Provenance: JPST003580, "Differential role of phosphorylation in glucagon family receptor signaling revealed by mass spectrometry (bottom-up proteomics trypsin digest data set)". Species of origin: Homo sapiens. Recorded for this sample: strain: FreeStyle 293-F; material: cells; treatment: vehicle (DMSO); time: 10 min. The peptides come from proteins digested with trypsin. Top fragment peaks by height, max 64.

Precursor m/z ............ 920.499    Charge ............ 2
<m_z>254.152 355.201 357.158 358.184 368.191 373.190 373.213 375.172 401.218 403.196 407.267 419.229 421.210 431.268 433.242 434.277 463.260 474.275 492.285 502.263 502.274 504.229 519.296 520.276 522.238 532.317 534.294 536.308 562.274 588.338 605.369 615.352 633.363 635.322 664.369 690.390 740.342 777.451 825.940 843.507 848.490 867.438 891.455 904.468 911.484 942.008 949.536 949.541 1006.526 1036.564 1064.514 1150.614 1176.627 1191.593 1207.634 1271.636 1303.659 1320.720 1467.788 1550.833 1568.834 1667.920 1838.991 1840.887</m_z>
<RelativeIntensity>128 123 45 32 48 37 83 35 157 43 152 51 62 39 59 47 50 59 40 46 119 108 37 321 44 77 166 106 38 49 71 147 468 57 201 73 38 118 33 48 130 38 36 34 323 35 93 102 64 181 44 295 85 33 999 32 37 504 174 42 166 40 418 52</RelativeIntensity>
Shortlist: {"WDKLKLFFELFPEK": "35%"}
Precursor neutral mass: 1838.983 Da
Marked peaks:
| m/z | ion |
|---|---|
| 1207.63 | b9 |
| 1320.72 | b10 |
| 633.36 | y5 |
| 911.48 | precursor-H2O 2+ |
| 520.28 | y4 |
| 1467.79 | b11 |
| 615.35 | y5-H2O |
| 355.20 | y3-H2O |
| 373.21 | y3 |
| 502.26 | y4-H2O |
| 891.46 | y7-H2O |